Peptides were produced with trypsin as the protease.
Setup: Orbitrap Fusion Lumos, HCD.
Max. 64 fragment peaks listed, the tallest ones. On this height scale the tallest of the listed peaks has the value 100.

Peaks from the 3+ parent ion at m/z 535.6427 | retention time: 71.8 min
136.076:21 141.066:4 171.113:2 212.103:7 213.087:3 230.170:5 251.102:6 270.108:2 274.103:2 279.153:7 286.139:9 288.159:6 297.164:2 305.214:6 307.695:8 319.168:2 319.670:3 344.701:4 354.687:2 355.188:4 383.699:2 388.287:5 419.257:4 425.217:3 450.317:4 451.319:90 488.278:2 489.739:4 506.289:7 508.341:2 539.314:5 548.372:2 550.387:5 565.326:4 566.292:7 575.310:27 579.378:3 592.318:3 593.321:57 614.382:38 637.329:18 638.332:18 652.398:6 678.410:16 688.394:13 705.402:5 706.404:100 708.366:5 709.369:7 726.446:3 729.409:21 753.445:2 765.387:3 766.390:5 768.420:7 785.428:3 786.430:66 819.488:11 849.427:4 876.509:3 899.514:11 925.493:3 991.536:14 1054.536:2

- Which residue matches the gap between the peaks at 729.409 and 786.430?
  gap=57.021; residue=glycine (G); residue mass=57.021

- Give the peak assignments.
  - 451.319: y1 +K(tmtpro)
- 614.382: y2 +Y
- 307.695: y2++
- 729.409: y3 +D
- 786.430: y4 +G
- 899.514: y5 +I
- 419.257: b1 +(tmtpro)-N
- 506.289: b2 +S
- 593.321: b3 +S
- 706.404: b4 +I
- 819.488: b5 +I
- 876.509: b6 +G
- 991.536: b7 +D
- 768.420: y4-H2O
- 488.278: b2-H2O
- 575.310: b3-H2O
- 688.394: b4-H2O
- 565.326: a3
- 678.410: a4
- 171.113: internal IG
- 286.139: internal IGD
- 136.076: imm Y
- 305.214: whole tag

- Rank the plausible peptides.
  (tmtpro)-NSSIIGDYK(tmtpro) [99%]

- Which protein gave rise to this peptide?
  Rab GTPase-activating protein 1 (RABGAP1, Q9Y3P9), residues 930 to 938.

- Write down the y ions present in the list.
  y1, y2, y3, y4 and y5.